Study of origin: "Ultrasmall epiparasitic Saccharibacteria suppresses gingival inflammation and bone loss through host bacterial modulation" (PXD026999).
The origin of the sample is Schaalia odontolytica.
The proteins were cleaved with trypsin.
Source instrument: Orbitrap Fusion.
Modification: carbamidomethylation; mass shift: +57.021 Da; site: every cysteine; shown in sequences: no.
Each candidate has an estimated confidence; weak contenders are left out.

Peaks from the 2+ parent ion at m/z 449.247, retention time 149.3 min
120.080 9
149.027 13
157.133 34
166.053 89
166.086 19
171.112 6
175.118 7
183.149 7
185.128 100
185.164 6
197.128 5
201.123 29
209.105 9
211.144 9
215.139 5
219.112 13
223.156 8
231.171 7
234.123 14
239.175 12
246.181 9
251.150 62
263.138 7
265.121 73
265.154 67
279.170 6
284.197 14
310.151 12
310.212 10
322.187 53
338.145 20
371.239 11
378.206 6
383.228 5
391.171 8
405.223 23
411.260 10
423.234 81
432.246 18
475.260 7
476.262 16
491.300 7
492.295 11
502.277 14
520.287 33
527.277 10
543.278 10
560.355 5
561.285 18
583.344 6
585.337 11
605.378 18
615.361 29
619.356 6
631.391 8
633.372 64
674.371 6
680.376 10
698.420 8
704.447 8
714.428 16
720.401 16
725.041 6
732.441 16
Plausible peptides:
* LHATPIVM(ox) (99%)
Formula: C40H68N10O11S; Monoisotopic mass: 896.4790 Da; Bond coverage: 6 of 7; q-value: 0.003; Protein: Elongation factor G (fusA, A0A6N2SEH4); Position in protein: 157-164; Measured neutral mass: 896.479 Da; Order not shown by the fragments: L1-H2
Explained peaks: 166.053 y1, 183.149 internal PI-CO, 201.123 y2-CH4SO, 209.105 internal HA, 211.144 internal PI, 223.156 a2, 251.150 b2, 265.121 y2, 310.151 internal HAT, 310.212 internal PIV, 322.187 b3, 378.206 y3, 383.228 internal ATPI, 405.223 b4-H2O, 411.260 y4-CH4SO, 423.234 b4, 475.260 y4, 492.295 a5, 502.277 b5-H2O, 520.287 b5, 583.344 y6-CH4SO, 605.378 a6, 615.361 b6-H2O, 633.372 b6, 704.447 a7, 714.428 b7-H2O, 720.401 y7-CH4SO, 732.441 b7